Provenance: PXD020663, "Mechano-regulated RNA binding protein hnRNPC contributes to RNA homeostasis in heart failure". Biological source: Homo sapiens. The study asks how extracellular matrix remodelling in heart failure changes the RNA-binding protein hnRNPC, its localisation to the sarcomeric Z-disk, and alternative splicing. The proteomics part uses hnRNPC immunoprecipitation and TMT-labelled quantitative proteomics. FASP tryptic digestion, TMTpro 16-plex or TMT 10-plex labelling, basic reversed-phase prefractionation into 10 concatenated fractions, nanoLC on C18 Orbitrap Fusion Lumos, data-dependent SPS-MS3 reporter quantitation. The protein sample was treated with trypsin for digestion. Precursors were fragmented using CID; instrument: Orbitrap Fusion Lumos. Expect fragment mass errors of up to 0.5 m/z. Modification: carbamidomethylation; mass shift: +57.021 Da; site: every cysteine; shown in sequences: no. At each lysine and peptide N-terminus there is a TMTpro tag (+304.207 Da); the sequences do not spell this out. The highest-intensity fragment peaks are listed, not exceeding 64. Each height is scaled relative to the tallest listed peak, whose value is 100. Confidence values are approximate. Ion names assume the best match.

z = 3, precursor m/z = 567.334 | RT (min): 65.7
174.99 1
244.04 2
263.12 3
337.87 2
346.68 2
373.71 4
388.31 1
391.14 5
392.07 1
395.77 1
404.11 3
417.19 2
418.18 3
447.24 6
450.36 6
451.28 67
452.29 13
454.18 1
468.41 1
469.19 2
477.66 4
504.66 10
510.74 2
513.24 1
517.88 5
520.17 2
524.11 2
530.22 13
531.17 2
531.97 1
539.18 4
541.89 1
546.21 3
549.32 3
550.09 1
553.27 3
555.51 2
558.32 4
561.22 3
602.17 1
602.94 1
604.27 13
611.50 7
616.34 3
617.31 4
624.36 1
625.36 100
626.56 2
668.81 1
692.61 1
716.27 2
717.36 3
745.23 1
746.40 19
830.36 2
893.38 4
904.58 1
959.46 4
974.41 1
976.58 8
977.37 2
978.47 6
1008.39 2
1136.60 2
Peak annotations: 447.24 = y5(2+), 451.28 = y1, 504.66 = b6(2+), 549.32 = b2-NH3, 625.36 = b8(2+) or y8(2+), 893.38 = y5
Sequences that fit:
- M(+15.99)NQLSLLEK, long shot
Neutral mass: 1698.980 Da